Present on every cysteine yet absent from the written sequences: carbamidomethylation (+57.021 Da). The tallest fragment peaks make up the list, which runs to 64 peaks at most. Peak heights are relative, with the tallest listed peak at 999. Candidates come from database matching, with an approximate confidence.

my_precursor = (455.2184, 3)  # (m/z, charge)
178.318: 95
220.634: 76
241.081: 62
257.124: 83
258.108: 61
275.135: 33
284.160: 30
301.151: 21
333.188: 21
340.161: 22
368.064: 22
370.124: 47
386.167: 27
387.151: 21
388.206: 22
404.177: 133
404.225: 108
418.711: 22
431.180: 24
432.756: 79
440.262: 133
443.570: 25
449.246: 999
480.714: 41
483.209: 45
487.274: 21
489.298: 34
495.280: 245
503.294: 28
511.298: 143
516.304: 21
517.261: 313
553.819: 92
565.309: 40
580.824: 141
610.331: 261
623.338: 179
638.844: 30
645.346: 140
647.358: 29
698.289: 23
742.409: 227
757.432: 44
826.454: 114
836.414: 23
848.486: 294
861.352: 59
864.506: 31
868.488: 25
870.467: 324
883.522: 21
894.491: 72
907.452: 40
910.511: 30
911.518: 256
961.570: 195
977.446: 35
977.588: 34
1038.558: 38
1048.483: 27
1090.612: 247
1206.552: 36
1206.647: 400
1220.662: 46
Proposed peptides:
- HYPQGDYVASAR (prob. 90%)
Molecular formula: C60H86N18O19
Calculated monoisotopic mass: 1362.6317 Da
Bonds covered: 5 of 11
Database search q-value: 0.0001
Observed mass: 1362.633 Da
Stretches of unproven order: H1-D6, S10-A11
Marked peaks: 404.225 (y4) | 861.352 (b7) | 480.714 (b8^2) | 1206.552 (c11) | 977.446 (c8) | 503.294 (y5) | 1048.483 (c9) | 431.180 (b7^2) | 698.289 (b6) | 388.206 (z4) | 487.274 (z5) | 333.188 (y3)
Probable second peptide in the scan: QEELKPQAPAPR, 3+, precursor 455.25. Ions: 258.108 (b2) | 387.151 (b3) | 440.262 (y4) | 511.298 (y5) | 864.506 (y8) | 977.588 (y9)

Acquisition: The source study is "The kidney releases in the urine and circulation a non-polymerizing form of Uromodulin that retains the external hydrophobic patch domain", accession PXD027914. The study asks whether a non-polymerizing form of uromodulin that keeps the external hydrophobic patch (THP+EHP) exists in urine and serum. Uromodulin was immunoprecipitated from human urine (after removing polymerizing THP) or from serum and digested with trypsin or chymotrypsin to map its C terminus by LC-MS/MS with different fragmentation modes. Recorded for this sample: organism: Homo sapiens; method: Orbitrap Fusion Lumos, trypsin digest, EThcD. The digest was prepared with trypsin. Note that fragmentation was by EThcD.